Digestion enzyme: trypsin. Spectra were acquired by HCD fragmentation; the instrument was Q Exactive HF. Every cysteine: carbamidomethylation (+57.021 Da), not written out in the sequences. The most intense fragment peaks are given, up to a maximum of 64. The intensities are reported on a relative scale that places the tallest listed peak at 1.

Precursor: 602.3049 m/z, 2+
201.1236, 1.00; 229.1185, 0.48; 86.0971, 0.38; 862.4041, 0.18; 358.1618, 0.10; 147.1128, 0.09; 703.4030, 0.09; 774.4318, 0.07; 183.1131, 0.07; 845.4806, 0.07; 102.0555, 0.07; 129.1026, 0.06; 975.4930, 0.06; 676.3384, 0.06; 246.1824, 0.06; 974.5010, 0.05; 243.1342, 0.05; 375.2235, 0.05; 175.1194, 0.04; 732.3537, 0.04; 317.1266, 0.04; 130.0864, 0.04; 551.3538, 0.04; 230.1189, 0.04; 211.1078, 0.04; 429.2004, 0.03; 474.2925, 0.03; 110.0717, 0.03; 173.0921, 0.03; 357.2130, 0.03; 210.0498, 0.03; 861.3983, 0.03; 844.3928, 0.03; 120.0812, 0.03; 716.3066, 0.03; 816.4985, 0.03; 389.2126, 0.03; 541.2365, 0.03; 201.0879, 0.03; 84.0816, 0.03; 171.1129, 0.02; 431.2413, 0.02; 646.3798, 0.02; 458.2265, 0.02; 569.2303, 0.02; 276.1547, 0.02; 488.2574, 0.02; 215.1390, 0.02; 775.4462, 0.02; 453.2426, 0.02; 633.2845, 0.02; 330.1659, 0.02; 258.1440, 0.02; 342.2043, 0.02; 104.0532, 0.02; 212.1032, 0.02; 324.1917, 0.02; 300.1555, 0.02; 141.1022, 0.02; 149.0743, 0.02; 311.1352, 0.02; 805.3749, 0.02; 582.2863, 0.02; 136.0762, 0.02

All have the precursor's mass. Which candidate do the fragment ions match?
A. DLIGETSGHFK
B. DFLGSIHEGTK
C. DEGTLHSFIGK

A (DLIGETSGHFK). Matched b and y ions per candidate: 9 for A, 1 for B and 1 for C.

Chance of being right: 0.99
Peak identities: 84.0816 = imm. K-NH3; 86.0971 = imm. L/I; 102.0555 = imm. E; 110.0717 = imm. H; 120.0812 = imm. F; 129.1026 = y1-H2O; 130.0864 = y1-NH3; 147.1128 = y1; 171.1129 = int(IG); 201.1236 = a2; 211.1078 = b2-H2O; 229.1185 = b2; 300.1555 = int(IGE); 324.1917 = b3-H2O; 330.1659 = y6-NH3^2; 342.2043 = b3; 431.2413 = y3; 488.2574 = y4; 676.3384 = y6; 805.3749 = y7; 844.3928 = y8-H2O; 862.4041 = y8; 975.4930 = y9